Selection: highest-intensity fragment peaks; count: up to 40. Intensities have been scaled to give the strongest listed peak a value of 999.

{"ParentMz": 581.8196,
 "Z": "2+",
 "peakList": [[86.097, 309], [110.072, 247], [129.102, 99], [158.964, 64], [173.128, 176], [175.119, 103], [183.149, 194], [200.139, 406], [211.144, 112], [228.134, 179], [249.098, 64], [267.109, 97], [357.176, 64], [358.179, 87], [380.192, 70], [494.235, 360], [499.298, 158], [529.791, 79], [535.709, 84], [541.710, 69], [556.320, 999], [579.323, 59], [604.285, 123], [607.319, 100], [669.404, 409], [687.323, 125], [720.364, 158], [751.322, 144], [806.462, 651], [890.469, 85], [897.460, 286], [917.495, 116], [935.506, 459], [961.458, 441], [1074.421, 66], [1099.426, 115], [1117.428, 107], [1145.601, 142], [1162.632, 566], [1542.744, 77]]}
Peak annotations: 556.32 y6+ | 806.46 y8+ | 1162.63 precursor+ | 935.51 y9+ | 669.40 y7+ | 200.14 a2+ | 494.24 b4+ | 86.10 immonium L/I | 110.07 immonium H | 228.13 b2+ | 499.30 y5+ | 917.50 y9-H2O+ | 175.12 y1+ | 607.32 b5+ | 267.11 internal EH | 380.19 internal IEH | 249.10 internal EH-H2O | 357.18 b3+ | 579.32 a5+
Best candidate: NIEHIGPGLGR, 0.99
PTMs: none; Formula: C50H83N17O15; Bonds covered: 6 of 10; Protein: Ammonia monooxygenase subunit B (amoB, A0A060HVN7); Cleavage: one end was not made by the enzyme; Order taken from the database: N1-I2, P7-G10

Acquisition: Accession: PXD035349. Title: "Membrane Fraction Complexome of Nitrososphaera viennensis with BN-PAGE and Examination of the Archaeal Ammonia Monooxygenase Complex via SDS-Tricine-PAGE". The sample is from Nitrososphaera viennensis EN76. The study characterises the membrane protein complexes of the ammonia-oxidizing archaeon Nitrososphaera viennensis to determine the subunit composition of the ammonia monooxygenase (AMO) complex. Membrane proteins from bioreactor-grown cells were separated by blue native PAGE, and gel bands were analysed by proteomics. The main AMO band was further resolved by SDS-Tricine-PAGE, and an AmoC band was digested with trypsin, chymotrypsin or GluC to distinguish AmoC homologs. Membrane fractions were isolated by ultracentrifugation, solubilised with DDM and separated by 3-12% BN-PAGE or 15% SDS-Tricine-PAGE. Gel bands were reduced, alkylated and digested with trypsin, chymotrypsin or GluC, then desalted on C18 StageTips. Analysis by nanoLC-MS/MS on a Q Exactive HF-X with HCD. The sample: strain: EN76; material: membrane fraction; medium: freshwater medium with ammonium chloride and pyruvate; setting: continuous bioreactor culture; extract: n-dodecyl-beta-D-maltoside solubilised membrane proteins, gel bands. The proteins were cleaved with trypsin. Charge deconvolution was applied to those fragments whose charge was readable.